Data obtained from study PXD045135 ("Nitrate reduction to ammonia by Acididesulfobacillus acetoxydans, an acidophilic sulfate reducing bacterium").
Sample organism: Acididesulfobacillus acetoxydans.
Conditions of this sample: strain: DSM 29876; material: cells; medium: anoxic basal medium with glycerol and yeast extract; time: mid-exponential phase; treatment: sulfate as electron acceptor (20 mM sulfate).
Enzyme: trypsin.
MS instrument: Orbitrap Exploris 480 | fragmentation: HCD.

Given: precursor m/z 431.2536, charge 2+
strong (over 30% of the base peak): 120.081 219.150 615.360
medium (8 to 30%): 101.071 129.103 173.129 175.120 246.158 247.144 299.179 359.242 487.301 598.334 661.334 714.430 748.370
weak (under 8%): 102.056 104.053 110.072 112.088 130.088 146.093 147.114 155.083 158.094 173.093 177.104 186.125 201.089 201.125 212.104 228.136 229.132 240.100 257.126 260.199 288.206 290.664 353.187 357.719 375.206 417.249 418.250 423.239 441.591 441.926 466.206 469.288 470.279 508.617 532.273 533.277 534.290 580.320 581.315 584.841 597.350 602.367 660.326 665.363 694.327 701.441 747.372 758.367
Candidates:
* FVQQLAR | 99%
Modifications: none
Chemical formula: C39H64N12O10
Mass error: +6.7 ppm
Share of listed intensity explained: 67%
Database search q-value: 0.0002
Organism: Acididesulfobacillus acetoxydans
Stretches of unproven order: none
Peaks accounted for:
| m/z | ion |
|---|---|
| 101.071 | Imm-Q |
| 112.088 | Imm-R-NH3 |
| 120.081 | Imm-F |
| 158.094 | y1-NH3 |
| 175.120 | y1 |
| 219.150 | a2 |
| 228.136 | int(VQ) |
| 229.132 | b2-H2O |
| 246.158 | y2 |
| 247.144 | b2 |
| 257.126 | int(QQ) |
| 357.719 | y6++ |
| 359.242 | y3 |
| 375.206 | b3 |
| 469.288 | y4-H2O |
| 470.279 | y4-NH3 |
| 487.301 | y4 |
| 598.334 | b5-H2O |
| 615.360 | y5 |
| 714.430 | y6 |